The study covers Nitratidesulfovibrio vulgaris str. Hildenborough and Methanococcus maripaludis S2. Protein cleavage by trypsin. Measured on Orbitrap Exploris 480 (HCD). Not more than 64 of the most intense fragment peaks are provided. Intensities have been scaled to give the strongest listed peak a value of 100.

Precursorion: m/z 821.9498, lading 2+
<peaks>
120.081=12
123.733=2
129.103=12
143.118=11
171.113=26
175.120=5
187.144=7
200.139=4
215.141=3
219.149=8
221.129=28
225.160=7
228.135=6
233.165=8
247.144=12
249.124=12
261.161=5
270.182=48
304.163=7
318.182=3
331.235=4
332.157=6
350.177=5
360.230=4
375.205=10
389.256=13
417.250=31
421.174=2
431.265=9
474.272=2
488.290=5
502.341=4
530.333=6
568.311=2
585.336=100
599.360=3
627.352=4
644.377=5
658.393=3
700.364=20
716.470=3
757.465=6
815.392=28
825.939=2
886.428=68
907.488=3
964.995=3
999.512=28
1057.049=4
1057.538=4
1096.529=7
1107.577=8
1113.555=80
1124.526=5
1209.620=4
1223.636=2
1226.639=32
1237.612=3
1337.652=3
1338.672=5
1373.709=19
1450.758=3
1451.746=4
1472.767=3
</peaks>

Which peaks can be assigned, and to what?
175.120 y1 | 304.163 y2 | 585.336 y5 | 700.364 y6 | 815.392 y7 | 886.428 y8 | 999.512 y9 | 1113.555 y10 | 1373.709 y12 | 1472.767 y13 | 171.113 b2 | 270.182 b3 | 417.250 b4 | 530.333 b5 | 644.377 b6 | 757.465 b7 | 1226.639 b12 | 568.311 y5-NH3 | 1096.529 y10-NH3 | 627.352 b6-NH3 | 1209.620 b12-NH3 | 1450.758 b14-H2O | 1451.746 b14-NH3 | 143.118 a2 | 389.256 a4 | 502.341 a5 | 200.139 IN-CO internal | 219.149 VF-CO internal | 228.135 IN internal | 233.165 FI-CO internal | 247.144 VF internal | 261.161 FI internal | 360.230 VFI internal | 375.205 FIN internal | 474.272 VFIN internal | 488.290 FINL internal | 120.081 immonium F

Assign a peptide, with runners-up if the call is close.
AVVFINLADDPAIER
Conf.: secure, 99%

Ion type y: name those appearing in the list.
y1, y2, y5, y6, y7, y8, y9, y10, y12 and y13.

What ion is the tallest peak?
m/z 585.336 is assigned as y5, that is, the last 5 residues (PAIER), charge 1+.

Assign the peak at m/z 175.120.
m/z: 175.120 | Ion: y1 | Description: the last residue (R), charge 1+

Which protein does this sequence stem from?
A-type ATP synthase subunit B (atpB, Q6LYE6, Methanococcus maripaludis), residues 212 to 226.